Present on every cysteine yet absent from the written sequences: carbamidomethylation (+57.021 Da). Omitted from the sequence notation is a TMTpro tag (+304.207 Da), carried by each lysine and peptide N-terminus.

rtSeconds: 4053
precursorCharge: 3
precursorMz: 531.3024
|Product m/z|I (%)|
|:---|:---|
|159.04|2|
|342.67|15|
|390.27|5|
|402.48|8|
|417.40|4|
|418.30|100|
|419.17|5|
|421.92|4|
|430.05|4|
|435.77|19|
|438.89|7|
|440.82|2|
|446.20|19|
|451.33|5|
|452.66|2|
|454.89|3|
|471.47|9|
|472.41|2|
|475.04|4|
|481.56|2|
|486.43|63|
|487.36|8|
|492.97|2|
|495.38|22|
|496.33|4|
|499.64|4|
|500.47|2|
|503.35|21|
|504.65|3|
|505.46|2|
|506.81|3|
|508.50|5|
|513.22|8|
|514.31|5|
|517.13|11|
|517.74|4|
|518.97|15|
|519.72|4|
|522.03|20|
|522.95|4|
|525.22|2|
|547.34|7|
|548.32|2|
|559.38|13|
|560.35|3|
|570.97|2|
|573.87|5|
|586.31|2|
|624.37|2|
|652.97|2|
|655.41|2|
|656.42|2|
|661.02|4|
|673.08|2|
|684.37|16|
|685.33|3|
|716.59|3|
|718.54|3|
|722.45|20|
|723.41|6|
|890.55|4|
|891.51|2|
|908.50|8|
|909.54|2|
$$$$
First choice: LEHWYITGLR [99%]
Modifications: only the fixed ones
Share of listed intensity explained: 48%
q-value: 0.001
Source protein: Intermembrane lipid transfer protein VPS13C (VPS13C, Q709C8)
Species: Homo sapiens
Fragment ions:
159.04: W immonium
342.67: b3++
390.27: a1
418.30: b1
419.17: b1 isotope
435.77: b4++
446.20: y4
454.89: y7++
517.13: b5++
547.34: b2
548.32: b2 isotope
559.38: y5
560.35: y5 isotope
573.87: b6++
652.97: b8++
684.37: b3
685.33: b3 isotope
722.45: y6
723.41: y6 isotope
908.50: y7
909.54: y7 isotope

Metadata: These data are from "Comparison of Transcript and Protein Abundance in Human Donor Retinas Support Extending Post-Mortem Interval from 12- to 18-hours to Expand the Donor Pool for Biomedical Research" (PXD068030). Sample: Homo sapiens. The digestion used trypsin. Fragment spectra were generated by CID and measured on Orbitrap Eclipse. Fragment masses are of low resolution, good to about 0.5 m/z.